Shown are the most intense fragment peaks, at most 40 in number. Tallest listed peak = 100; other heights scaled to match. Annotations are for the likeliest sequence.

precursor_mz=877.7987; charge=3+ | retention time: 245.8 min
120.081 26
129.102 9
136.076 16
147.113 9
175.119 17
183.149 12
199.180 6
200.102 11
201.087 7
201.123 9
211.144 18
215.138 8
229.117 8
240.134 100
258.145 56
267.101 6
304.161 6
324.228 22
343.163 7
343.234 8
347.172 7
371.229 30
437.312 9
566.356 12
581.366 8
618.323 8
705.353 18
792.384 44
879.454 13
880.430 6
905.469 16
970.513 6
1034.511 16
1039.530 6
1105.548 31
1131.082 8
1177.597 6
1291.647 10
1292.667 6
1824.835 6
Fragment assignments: y1 +R (175.12) | y2 +E (304.16) | y5 +NSL (618.32) | y6 +S (705.35) | y7 +S (792.38) | y8 +I (905.47) | y9 +E (1034.51) | y10 +A (1105.55) | y12 +SV (1291.65) | y17 (1824.84) | y21^2 (1131.08) | b2 +[Carbamyl]-TL (258.15) | b3 +L (371.23) | b5 +PL (581.37) | b2-18 (240.13) | a3 (343.23) | internal LP-28 (183.15) | internal AE (201.09) | internal IS (201.12) | internal LP (211.14) | internal LLP (324.23) | internal LLPL (437.31) | internal PLLLE (566.36)
Top hit: [Carbamyl]-TLLPLLLESSTESVAEISSNSLER
Match confidence: 0.90
Also possible: none
Modifications: carbamylation on the N-terminus | Formula: C112H191N29O43 | Calculated mass: 2630.3651 Da | Bond coverage: 13 of 23 | Protein: E3 ubiquitin-protein ligase UBR4 (UBR4, Q5T4S7) | Taxon: Homo sapiens | Observed mass: 2630.374 Da | Order not shown by the fragments: T1-L2, P4-L5, E8-E12, S13-V14, N20-L22

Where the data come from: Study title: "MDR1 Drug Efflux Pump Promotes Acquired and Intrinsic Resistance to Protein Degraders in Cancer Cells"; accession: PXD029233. The sample was taken from Homo sapiens. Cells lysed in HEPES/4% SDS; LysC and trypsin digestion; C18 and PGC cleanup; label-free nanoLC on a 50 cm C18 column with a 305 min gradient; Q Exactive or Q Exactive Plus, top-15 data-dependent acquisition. Conditions of this sample: strain: SUM159; material: cancer cells; resistance: MZ1-resistant; extract: total proteome. For digestion, trypsin was used. Fragmentation | HCD.